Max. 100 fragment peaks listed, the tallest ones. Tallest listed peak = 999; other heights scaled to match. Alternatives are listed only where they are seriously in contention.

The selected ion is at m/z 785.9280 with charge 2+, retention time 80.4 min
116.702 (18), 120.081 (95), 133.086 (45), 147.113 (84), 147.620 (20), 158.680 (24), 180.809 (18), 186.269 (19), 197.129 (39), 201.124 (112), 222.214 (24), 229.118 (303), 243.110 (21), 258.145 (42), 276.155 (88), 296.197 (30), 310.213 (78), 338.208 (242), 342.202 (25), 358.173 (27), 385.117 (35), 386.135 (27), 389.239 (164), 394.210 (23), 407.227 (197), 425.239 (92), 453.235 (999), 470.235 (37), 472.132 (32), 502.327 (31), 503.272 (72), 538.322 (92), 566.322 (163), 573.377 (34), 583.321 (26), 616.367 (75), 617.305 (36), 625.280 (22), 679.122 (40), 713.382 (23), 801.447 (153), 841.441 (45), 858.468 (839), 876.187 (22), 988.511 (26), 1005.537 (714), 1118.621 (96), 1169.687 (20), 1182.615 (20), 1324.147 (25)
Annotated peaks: imm F (120.081), y1 (147.113), a2 (197.129), LD-CO internal (201.124), LD internal (229.118), QN internal (243.110), y2-H2O (258.145), y2 (276.155), a3 (310.213), b3 (338.208), LLD internal (342.202), y3 (389.239), a4 (425.239), b4 (453.235), y4 (502.327), y9++ (503.272), a5 (538.322), b5 (566.322), y5 (616.367), b6 (713.382), y7 (801.447), y8-NH3 (841.441), y8 (858.468), y9-NH3 (988.511), y9 (1005.537), y10 (1118.621), b11 (1182.615)
Likeliest peptide: (pyro)-QLLDLFGGQNLLEK
Reliability: 0.99
Monoisotopic mass: 1569.8403 Da; Precursor error: +0.8 ppm; Explained intensity: 86%; Cleavages seen: 10 of 13; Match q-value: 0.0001; Organism: Synechocystis sp.; Measured neutral mass: 1569.841 Da

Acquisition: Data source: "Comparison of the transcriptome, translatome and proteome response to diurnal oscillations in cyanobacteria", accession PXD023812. Organism of origin: Synechocystis sp. PCC 6803 substr. GT-I. Sample conditions: strain: PCC 6803 substrain GT-I; material: cells; medium: BG-11; setting: turbidostat photobioreactor, artificial day-night light regime, 7% CO2. The peptides result from digestion with trypsin. How were the spectra acquired? On Q Exactive HF, using HCD.